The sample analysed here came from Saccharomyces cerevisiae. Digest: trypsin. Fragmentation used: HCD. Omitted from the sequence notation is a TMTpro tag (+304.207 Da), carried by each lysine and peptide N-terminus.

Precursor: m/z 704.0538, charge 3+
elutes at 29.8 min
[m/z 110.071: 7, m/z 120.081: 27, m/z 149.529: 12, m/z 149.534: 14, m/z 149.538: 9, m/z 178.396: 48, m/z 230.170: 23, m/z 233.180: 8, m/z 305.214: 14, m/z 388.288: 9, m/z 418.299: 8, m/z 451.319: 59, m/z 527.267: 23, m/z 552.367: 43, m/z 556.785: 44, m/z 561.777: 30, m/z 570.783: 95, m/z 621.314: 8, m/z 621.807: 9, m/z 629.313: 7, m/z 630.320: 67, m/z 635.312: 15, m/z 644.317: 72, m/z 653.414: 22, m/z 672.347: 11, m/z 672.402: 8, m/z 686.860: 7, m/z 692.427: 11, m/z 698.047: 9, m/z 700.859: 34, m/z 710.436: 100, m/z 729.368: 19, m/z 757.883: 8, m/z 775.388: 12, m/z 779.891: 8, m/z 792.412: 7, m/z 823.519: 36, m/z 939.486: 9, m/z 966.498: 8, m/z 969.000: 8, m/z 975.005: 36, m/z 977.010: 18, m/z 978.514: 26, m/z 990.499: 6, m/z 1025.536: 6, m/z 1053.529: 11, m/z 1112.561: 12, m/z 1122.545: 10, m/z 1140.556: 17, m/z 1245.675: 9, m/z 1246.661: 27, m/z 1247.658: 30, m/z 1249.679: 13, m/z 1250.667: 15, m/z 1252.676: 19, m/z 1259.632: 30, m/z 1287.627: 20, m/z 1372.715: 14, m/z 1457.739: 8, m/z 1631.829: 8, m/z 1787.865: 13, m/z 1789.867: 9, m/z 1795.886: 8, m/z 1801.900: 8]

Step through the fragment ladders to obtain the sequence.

The 3+ precursor at m/z 704.0538 corresponds to a neutral mass of 2109.140 Da.

Series: y; read from: C-terminus; start: water plus a proton (19.018):
y1 451.319: +432.301 = K(+304.21)
y2 552.367: +101.048 = T
y3 653.414: +101.047 = T
y4 710.436: +57.022 = G
y5 823.519: +113.083 = L/I
Subtracting the last y ion from MH+: 1286.63 = an unassigned stretch

b series, N-terminal end first, starting from the mass of a proton (1.007):
b? 792.412: +791.405 = an unassigned stretch
b? 939.486: +147.074 = F
b? 1053.529: +114.043 = N
b? 1140.556: +87.027 = S
b? 1287.627: +147.071 = F
b? 1457.739: +170.112 = tentatively A + V, or G + L/I, order unknown
Difference between MH+ less water and the last b ion: 634.40 = an unassigned stretch

The steps fix <gap 791.405>FNSFLGTTK, where a mass stands for residues that they leave open. Leu and Ile weigh the same, so both are written L.

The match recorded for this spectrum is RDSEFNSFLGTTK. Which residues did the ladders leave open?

The gap of 791.405 is [TMTpro]-RDSE, calculated 791.410.
Peptide mass: 2109.135 Da (calculated).

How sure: almost certain
Interpreted peaks: y1 451.319, y2 552.367, y3 653.414, y4 710.436, y5 823.519, b4 792.412, b5 939.486, b6 1053.529, b6++ 527.267, b7 1140.556, b7++ 570.783, b8 1287.627, b8++ 644.317, b9++ 700.859, b10 1457.739, b10++ 729.368, b11++ 779.891, y4-H2O 692.427, y12-H2O 1631.829, b4-NH3 775.388, b7-H2O 1122.545, b7-H2O++ 561.777, b8-H2O++ 635.312, a6 1025.536, a7 1112.561, a8 1259.632, p-H2O+++ 698.047, Imm-F 120.081, intact tag 305.214